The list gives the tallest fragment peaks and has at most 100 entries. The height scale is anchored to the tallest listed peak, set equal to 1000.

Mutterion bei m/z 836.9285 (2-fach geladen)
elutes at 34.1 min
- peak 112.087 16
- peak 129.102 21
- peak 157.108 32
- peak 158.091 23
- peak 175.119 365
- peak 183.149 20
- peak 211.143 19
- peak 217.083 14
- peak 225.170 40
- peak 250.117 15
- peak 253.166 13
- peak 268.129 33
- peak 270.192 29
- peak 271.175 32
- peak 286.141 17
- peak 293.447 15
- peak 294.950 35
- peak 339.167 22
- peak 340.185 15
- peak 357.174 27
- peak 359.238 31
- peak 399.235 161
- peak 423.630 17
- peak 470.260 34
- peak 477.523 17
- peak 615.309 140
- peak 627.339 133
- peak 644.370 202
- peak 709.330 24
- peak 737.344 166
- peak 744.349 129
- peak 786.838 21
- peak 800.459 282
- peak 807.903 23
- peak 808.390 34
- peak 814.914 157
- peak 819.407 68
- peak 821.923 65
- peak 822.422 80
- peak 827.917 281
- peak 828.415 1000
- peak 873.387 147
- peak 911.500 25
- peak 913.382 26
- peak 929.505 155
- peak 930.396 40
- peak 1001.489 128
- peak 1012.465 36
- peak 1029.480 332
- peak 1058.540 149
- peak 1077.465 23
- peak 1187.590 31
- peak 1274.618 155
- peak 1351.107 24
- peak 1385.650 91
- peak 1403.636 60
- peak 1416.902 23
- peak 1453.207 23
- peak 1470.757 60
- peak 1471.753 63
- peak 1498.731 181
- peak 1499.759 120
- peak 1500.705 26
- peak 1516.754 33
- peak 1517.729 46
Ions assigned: [(175.12, "y1"), (359.24, "y3"), (644.37, "y6"), (800.46, "y8"), (929.51, "y9"), (1058.54, "y10"), (1187.59, "y11"), (1274.62, "y12"), (1516.75, "y14"), (270.19, "b2"), (399.24, "b3"), (615.31, "b5"), (744.35, "b6"), (873.39, "b7"), (1029.48, "b9"), (1385.65, "b13"), (1498.73, "b14"), (157.11, "y1-H2O"), (158.09, "y1-NH3"), (271.18, "y2-NH3"), (627.34, "y6-NH3"), (911.50, "y9-H2O"), (253.17, "b2-NH3"), (913.38, "b8-NH3"), (1012.47, "b9-NH3"), (1001.49, "a9"), (827.92, "p-H2O 2+"), (828.42, "p-NH3 2+"), (217.08, "internal-ES"), (268.13, "internal-EGV-H2O"), (286.14, "internal-EGV"), (357.17, "internal-PSTA"), (470.26, "internal-PSTAI"), (112.09, "imm R-NH3")]
Ranked matches: {"RLESEEEGVPSTAIR": 0.99}
Modified residues: none; Error: -0.2 ppm; Protein: Cyclin-dependent kinase 1 (CDK1, P06493); Residues: 36-50; Neutral mass: 1671.842 Da

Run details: This sample is of Homo sapiens origin. Fragmented using HCD.